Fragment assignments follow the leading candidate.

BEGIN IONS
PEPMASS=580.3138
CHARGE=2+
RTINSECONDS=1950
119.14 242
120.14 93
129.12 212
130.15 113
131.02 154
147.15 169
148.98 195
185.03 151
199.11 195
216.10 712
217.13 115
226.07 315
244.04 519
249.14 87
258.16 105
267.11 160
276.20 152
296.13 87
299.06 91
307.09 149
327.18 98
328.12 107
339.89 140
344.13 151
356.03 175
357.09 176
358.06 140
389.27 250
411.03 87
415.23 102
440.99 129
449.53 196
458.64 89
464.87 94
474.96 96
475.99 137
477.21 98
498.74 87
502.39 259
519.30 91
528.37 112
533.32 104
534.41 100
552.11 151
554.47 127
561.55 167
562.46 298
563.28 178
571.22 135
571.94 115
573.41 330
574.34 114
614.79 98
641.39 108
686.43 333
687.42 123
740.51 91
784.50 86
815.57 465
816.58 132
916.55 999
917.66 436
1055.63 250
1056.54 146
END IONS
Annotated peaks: y1 147.15; y2 276.20; y3 389.27; y4 502.39; y5 573.41; y6 686.43; y7 815.57; y8 916.55; b2 244.04; y1-18 129.12; y2-18 258.16; b2-18 226.07; b3-18 327.18; b3-17 328.12; b6-17 641.39; a2 216.10; prec-18^2+ 571.22; y5 M+1 574.34; y6 M+1 687.42; y7 M+1 816.58; y8 M+1 917.66
Hits:
#1 NETELALLEK (confident)
Theoretical neutral mass: 1158.6132 Da
Matched intensity: 51%
Protein: Nuclease SbcCD subunit C (Ccel_0052, B8I3W3)
Residues: 371-380
Protein's organism: Ruminiclostridium cellulolyticum
Neutral mass: 1158.613 Da

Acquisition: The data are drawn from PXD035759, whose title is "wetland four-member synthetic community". Recorded for this sample: organism: Ruminiclostridium cellulolyticum + Desulfovibrio vulgaris + Methanospirillum hungatei + Methanosaeta concilii; strain: H10 + Hildenborough + JF-1 + GP6; material: cells (quad-culture cell pellet); medium: modified VM medium with 10 g/L cellulose. Enzymatic digestion was performed using trypsin. The measurements used LTQ Orbitrap Elite as the mass spectrometer and HCD for fragmentation. Fragment masses are of low resolution, good to about 0.5 m/z.